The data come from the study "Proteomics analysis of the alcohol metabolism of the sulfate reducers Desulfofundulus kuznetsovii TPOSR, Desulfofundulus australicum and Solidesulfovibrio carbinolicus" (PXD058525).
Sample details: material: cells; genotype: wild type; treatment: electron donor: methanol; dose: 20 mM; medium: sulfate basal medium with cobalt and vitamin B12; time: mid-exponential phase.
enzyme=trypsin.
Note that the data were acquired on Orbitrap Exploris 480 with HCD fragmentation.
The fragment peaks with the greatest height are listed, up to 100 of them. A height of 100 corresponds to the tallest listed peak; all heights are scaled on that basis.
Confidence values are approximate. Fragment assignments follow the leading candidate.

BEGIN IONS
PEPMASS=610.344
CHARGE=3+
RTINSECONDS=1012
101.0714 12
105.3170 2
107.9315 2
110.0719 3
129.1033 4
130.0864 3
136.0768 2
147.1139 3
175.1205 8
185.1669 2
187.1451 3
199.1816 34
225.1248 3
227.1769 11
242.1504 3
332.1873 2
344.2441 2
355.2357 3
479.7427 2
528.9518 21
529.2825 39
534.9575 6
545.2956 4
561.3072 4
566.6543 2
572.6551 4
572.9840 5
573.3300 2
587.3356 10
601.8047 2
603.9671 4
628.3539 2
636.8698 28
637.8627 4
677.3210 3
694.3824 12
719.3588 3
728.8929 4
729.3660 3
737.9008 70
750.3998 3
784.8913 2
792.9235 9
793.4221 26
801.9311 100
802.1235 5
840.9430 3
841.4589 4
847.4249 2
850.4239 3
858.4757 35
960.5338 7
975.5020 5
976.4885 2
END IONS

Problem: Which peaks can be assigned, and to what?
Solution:
175.1205 → y1 +R
332.1873 → y5++
750.3998 → y6 +S
960.5338 → y8 +PI
587.3356 → y10++ +GR
636.8698 → y11++ +V
694.3824 → y12++ +D
737.9008 → y13++ +S
801.9311 → y14++ +Q
534.9575 → y14+++
858.4757 → y15++ +L
227.1769 → b2 +IL
355.2357 → b3 +Q
628.3539 → y11-NH3++
728.8929 → y13-H2O++
792.9235 → y14-H2O++
793.4221 → y14-NH3++
199.1816 → a2
242.1504 → internal LQ
101.0714 → imm(Q)
110.0719 → imm(H)

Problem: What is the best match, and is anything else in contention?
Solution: ILQSDVGRPISHLTHR, probability 0.99